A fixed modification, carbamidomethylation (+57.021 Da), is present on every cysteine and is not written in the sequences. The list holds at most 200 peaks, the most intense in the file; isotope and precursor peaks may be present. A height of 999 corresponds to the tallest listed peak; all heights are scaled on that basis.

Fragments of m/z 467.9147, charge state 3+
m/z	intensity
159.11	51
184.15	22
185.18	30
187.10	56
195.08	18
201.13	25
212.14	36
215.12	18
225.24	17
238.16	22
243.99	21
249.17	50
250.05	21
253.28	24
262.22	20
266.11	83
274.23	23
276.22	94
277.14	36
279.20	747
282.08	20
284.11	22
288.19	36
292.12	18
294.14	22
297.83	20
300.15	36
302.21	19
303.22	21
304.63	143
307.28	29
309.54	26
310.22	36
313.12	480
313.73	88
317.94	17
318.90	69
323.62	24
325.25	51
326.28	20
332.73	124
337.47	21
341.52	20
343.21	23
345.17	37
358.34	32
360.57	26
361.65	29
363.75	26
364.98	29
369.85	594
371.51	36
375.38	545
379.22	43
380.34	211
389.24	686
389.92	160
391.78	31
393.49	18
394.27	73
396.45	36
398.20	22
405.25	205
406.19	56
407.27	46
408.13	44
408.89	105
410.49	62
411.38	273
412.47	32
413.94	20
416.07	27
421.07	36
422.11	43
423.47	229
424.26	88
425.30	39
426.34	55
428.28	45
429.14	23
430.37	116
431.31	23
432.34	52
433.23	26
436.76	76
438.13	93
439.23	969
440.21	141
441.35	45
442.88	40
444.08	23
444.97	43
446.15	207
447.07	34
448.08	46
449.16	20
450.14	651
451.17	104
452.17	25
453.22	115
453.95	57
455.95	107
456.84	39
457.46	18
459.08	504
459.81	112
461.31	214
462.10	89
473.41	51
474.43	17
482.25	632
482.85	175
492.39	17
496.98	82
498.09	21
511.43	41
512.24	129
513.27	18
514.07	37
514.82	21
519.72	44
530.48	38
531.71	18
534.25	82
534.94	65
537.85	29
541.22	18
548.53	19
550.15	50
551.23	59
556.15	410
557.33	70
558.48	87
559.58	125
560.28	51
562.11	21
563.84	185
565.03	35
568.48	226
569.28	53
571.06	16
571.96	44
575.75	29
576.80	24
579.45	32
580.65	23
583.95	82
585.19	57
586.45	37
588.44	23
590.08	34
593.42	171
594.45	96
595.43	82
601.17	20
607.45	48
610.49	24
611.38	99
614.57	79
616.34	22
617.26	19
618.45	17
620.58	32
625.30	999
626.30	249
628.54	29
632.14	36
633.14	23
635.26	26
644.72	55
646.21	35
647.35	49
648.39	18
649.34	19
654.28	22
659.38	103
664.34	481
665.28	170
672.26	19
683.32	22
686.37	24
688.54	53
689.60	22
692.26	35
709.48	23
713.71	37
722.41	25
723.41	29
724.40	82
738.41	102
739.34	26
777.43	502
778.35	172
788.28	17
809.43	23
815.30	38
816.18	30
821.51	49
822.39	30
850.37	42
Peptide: LHGDGIALWYTR (99%)
Calculated mass: 1400.7201 Da
Precursor mass error: +1.6 ppm
Share of listed intensity explained: 39%
Cleavages seen: 5 of 11
Source protein: Vesicular integral-membrane protein VIP36 (LMAN2, Q12907)
Residues: 128-139
Protein's organism: Homo sapiens
Peptide ends: one end was not made by the enzyme
Interpreted peaks:
- 159.11: W immonium
- 276.22: y2+
- 313.12: y4++
- 332.73: b7++
- 369.85: y5++
- 380.34: b8-H2O++
- 389.24: b8++
- 405.25: y6++ or b4-H2O+
- 439.23: y3+
- 440.21: y3+ isotope
- 482.25: b9++
- 563.84: b10++
- 593.42: b6+
- 625.30: y4+
- 626.30: y4+ isotope
- 664.34: b7+
- 665.28: b7+ isotope
- 738.41: y5+
- 739.34: y5+ isotope
- 777.43: b8+
- 778.35: b8+ isotope
- 809.43: y6+

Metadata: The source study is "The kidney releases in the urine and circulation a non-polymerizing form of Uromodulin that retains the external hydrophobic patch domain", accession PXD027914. In terms of species, the sample is from Homo sapiens. Protease for the digest: trypsin. Peptide fragmentation: CID. Low-resolution MS/MS; allow 0.5 m/z on fragment masses.